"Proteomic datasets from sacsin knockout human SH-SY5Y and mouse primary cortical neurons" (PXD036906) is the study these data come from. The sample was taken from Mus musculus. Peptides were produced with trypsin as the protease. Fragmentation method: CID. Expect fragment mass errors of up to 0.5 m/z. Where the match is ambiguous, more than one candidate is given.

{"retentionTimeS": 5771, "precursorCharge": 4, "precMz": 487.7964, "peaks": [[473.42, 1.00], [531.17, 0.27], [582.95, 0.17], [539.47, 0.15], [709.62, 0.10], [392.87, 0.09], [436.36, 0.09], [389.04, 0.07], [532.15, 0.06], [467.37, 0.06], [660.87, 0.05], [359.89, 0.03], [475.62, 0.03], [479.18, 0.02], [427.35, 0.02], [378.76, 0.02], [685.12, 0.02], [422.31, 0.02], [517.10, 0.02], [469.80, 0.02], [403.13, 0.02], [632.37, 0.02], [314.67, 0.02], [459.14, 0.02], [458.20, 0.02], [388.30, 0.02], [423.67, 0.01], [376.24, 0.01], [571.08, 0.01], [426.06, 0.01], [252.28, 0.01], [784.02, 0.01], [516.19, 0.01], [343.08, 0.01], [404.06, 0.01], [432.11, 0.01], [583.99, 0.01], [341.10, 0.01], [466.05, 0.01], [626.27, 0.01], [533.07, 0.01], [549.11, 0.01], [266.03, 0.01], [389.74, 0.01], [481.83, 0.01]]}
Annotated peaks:
- 539.47: y7++
- 582.95: y8++ +S
- 389.04: y8+++
- 660.87: y10++ +GV
- 709.62: y11++ +P
- 473.42: y11+++
- 531.17: b3 +[TMT6plex]-DSV
- 392.87: b6++ +PGV
- 436.36: b7++ +S
- 532.15: b3 iso1
Match: [TMT6plex]-DSVPGVSPQLLHIK[TMT6plex], 99%
Modified residues: a TMT 6/10/11-plex tag on the N-terminus and a TMT 6/10/11-plex tag on K14
Monoisotopic mass: 1947.1559 Da
Mass error: +0.3 ppm
Share of listed intensity explained: 77%
Cleavages seen: 4 of 13
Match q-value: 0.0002
Species: Mus musculus
Precursor neutral mass: 1947.156 Da
Order not fixed by the main ion series: D1-V3, G5-V6, P8-K14